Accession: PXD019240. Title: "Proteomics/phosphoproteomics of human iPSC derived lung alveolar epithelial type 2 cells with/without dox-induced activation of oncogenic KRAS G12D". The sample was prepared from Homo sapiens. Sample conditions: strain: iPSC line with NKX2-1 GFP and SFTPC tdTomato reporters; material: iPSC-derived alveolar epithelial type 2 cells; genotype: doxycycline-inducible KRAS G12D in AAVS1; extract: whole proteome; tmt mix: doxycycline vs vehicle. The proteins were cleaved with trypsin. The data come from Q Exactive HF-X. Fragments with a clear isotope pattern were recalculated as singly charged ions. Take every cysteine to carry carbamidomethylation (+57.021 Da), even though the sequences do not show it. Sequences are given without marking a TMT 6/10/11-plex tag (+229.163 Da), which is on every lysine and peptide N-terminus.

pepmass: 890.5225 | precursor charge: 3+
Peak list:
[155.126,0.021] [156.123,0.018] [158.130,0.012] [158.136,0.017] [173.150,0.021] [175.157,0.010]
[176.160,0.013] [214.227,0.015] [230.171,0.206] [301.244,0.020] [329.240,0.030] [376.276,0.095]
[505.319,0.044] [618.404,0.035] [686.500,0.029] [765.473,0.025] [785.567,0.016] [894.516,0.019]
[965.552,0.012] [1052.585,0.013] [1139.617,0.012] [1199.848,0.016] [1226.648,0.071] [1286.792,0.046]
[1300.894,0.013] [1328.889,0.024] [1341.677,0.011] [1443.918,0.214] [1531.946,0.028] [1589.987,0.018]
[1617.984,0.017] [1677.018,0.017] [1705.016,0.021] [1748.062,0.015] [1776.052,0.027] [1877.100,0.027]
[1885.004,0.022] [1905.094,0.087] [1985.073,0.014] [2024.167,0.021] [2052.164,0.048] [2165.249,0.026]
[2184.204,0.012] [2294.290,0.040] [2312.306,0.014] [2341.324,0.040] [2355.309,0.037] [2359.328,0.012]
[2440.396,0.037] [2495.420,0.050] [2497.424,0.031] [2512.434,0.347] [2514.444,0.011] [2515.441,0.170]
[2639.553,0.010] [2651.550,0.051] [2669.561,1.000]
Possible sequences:
1. VKVGKEDSSSAEFLEK	0.99
Molecular formula: C108[13C]16H205N23[15N]4O36; Share of listed intensity explained: 70%; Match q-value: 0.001; Precursor neutral mass: 2668.546 Da
What each peak is:
230.171,cleaved tag
301.244,a1+
329.240,b1+
376.276,y1+
505.319,y2+
618.404,y3+
686.500,b2+
765.473,y4+
785.567,b3+
894.516,y5+
965.552,y6+
1052.585,y7+
1139.617,y8+
1199.848,b5+
1226.648,y9+
1300.894,a6+
1328.889,b6+
1341.677,y10+
1443.918,b7+
1589.987,a9+
1617.984,b9+
1677.018,a10+
1705.016,b10+
1748.062,a11+
1776.052,b11+
1877.100,a12+
1885.004,y13+
1905.094,b12+
2024.167,a13+
2052.164,b13+
2165.249,b14+
2294.290,b15+
2341.324,y15+
2669.561,precursor+